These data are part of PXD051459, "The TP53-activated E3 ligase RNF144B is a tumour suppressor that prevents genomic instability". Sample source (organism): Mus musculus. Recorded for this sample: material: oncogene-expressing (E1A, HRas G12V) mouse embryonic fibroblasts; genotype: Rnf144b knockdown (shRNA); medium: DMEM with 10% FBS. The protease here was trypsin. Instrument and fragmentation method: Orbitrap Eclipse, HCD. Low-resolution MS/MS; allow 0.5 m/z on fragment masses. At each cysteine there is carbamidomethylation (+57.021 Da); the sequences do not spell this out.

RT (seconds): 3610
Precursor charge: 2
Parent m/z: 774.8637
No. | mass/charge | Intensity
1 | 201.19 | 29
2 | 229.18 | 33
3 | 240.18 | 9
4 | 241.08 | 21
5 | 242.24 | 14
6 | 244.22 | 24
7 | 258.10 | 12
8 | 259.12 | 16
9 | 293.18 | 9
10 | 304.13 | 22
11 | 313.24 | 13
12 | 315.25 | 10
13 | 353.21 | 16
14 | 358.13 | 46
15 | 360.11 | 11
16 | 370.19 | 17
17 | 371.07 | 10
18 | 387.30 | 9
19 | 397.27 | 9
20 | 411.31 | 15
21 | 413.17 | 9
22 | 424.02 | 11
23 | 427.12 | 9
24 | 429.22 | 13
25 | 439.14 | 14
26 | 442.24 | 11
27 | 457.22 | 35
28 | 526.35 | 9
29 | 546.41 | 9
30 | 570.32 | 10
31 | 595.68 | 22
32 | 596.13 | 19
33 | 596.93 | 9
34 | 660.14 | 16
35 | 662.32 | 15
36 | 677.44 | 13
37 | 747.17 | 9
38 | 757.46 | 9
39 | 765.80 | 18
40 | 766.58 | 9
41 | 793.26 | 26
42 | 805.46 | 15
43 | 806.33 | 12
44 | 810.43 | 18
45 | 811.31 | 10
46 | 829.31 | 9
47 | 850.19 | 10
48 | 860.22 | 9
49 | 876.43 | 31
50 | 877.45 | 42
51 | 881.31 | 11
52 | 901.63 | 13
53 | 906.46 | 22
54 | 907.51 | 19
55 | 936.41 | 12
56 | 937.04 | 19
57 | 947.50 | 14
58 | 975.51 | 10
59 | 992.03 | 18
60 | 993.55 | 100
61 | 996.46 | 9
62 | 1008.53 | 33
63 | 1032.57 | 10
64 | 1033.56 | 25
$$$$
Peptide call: VEEVVSLMNEDER
Estimated confidence: 0.99
Mods: none
Molecular formula: C63H105N17O26S
Monoisotopic mass: 1547.7137 Da
Explained intensity: 34%
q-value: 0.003
Protein's organism: Mus musculus
Measured neutral mass: 1547.713 Da
Matched peaks: [(201.19, "a2"), (229.18, "b2"), (304.13, "y2"), (358.13, "b3"), (397.27, "y6++"), (429.22, "a4"), (439.14, "b4-H2O"), (457.22, "b4"), (662.32, "y5"), (765.80, "parent-H2O++"), (793.26, "y6"), (906.46, "y7"), (993.55, "y8")]